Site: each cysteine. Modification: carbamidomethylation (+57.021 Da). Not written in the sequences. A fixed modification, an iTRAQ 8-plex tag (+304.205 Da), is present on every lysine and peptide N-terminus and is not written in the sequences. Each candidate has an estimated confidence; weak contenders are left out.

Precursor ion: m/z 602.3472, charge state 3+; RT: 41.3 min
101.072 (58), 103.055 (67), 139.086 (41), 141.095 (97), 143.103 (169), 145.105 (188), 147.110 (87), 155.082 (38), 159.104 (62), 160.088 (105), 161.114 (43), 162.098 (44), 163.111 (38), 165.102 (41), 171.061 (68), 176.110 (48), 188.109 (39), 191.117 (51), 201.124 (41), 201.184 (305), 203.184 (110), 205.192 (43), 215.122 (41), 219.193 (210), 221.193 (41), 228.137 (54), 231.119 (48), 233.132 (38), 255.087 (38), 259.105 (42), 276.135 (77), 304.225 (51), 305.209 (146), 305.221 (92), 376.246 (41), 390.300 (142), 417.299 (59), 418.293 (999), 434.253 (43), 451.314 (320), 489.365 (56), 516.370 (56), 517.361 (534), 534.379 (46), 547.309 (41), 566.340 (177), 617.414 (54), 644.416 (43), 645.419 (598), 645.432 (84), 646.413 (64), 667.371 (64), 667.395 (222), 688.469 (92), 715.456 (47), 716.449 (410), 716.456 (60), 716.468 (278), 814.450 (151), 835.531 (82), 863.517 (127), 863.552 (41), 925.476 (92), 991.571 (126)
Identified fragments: 418.293 b1+, 645.419 b3+, 517.361 b2+, 451.314 y1+, 667.395 y3+, 566.340 y2+, 814.450 y4+, 305.209 cleaved tag, 390.300 a1+, 863.517 b5+, 991.571 b6+, 925.476 y5-NH3+, 835.531 a5+, 716.456 b4+, 489.365 a2+, 617.414 a3+
Likeliest peptide: LVQAFQFTDK
Assignment confidence: secure
Modifications: only the fixed ones
Formula: C70[13C]14H133N19[15N]2O22
Monoisotopic mass: 1804.0344 Da
Mass error: -8.1 ppm
Matched intensity: 50%
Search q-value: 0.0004

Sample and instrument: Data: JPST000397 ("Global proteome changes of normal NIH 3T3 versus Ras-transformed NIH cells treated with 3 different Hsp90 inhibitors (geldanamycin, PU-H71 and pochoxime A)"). Origin (species): Mus musculus. Recorded for this sample: material: cultured fibroblast cells; time: 24 h treatment; medium: DMEM with 10% fetal bovine serum; mixed in run: normal NIH-3T3 and Ras-transformed NIH-3T3 cells treated with vehicle (DMSO), geldanamycin, PU-H71 or pochoxime A. Protein cleavage by trypsin. The experiment used TripleTOF 5600 as its mass spectrometer.